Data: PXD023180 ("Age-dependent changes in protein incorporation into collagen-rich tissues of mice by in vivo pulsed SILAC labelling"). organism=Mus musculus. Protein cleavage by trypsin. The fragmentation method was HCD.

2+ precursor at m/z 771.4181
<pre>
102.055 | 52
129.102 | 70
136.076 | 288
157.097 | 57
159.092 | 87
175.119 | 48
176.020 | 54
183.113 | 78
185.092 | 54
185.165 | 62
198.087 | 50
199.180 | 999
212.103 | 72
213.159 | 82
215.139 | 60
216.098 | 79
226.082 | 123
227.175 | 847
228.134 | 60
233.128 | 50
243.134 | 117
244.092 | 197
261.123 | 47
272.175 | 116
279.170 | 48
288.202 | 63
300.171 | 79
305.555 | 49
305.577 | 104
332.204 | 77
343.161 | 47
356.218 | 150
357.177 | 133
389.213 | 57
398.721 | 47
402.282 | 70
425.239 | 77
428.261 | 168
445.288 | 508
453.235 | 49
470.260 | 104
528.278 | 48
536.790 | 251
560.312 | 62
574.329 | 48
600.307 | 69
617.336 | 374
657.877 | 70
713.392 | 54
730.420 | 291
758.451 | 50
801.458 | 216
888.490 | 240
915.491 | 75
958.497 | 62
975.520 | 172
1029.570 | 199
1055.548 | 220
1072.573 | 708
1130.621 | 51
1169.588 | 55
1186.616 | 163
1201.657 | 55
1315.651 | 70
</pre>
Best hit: LLENPSSALGDIR[Deamidated]R
Certainty: 70%
Lower-ranked matches: LLENPSSALGDIRR[Deamidated] (confidence 20%)
Observed mass: 1540.822 Da
Ions assigned for the leading candidate: 102.06: imm. E, 157.10: int PS-CO, 175.12: y1, 185.09: int PS, 199.18: a2, 212.10: int NP, 215.14: int LE-CO, 216.10: int EN-CO, 226.08: int EN-H2O, 227.18: b2, 243.13: int LE, 244.09: int EN, 332.20: y2, 343.16: int PSSA, 356.22: b3, 357.18: int LEN, 428.26: y3-NH3, 445.29: y3, 453.24: b4-NH3, 470.26: b4, 528.28: y10-NH3(2+), 536.79: y10(2+), 560.31: y4, 600.31: y5-NH3, 617.34: y5, 713.39: y6-NH3, 730.42: y6, 801.46: y7, 888.49: y8, 958.50: y9-NH3, 975.52: y9, 1055.55: y10-NH3, 1072.57: y10, 1169.59: y11-NH3, 1186.62: y11, 1315.65: y12